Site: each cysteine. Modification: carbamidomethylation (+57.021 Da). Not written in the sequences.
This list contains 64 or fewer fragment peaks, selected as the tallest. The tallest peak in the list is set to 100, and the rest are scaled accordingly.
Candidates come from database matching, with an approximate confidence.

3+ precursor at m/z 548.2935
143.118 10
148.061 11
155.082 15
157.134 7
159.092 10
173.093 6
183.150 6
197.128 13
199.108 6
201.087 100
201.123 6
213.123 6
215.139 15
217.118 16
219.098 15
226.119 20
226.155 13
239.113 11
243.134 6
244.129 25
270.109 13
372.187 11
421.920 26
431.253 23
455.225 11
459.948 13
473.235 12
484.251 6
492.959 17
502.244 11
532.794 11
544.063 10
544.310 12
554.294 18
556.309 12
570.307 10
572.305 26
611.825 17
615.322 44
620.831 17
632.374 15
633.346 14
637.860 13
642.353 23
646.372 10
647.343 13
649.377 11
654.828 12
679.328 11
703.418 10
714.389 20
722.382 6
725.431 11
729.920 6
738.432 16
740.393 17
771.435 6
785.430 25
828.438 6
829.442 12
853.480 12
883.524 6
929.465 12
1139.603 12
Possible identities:
- GADKTVKGPDGLTALEA: 0.90
Elemental formula: C70H119N19O26
Share of listed intensity explained: 33%
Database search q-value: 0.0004
Protein's organism: Mus musculus
Observed mass: 1641.859 Da
Annotated peaks:
  219.098 y2 +EA
  372.187 b4
  473.235 b5 +T
  572.305 b6 +V
  1139.603 b12
  570.307 b12++
  620.831 b13++ +T
  201.087 y2-H2O
  455.225 b5-H2O
  554.294 b6-H2O
  740.393 b8-NH3
  611.825 b13-H2O++
  647.343 b14-H2O++
  544.310 a6
  270.109 int GPD

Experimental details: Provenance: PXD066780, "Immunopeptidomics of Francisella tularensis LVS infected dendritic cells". The study identifies MHC class II peptides from Francisella tularensis presented by mouse bone marrow-derived dendritic cells infected with the LVS strain or its dsbA deletion mutant, with lipopolysaccharide-stimulated uninfected cells as controls. It also compares the proteomes of in vitro cultured LVS and LVS dsbA mutant bacteria by label-free quantitation. Protease treatment was omitted before the peptides were measured. Data acquired on Q Exactive.